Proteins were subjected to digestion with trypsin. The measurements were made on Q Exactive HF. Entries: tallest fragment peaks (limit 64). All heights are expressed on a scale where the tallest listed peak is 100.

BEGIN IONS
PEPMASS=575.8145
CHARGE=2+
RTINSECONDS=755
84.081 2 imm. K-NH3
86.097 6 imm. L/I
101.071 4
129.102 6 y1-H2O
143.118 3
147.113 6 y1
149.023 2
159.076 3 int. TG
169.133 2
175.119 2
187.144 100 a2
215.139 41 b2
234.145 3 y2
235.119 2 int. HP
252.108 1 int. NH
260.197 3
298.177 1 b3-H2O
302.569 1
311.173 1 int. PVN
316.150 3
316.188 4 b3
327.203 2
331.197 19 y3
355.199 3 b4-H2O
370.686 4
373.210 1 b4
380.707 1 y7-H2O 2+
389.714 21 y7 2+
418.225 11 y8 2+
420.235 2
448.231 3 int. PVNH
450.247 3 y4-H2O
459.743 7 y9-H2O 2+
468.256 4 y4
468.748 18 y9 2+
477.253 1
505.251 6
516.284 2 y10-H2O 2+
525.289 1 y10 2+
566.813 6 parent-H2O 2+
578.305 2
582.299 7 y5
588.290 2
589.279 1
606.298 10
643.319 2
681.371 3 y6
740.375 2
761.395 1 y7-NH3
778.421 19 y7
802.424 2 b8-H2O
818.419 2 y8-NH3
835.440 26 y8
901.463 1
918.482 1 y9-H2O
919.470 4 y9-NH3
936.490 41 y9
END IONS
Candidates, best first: {"TLTGPVNHPSK": "99%"}
Formula: C50H83N15O16
Error: +0.2 ppm
Matched intensity: 87%
Backbone bonds with an ion: 10 of 10
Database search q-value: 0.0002
Measured neutral mass: 1149.614 Da
Residues the ladder does not order: none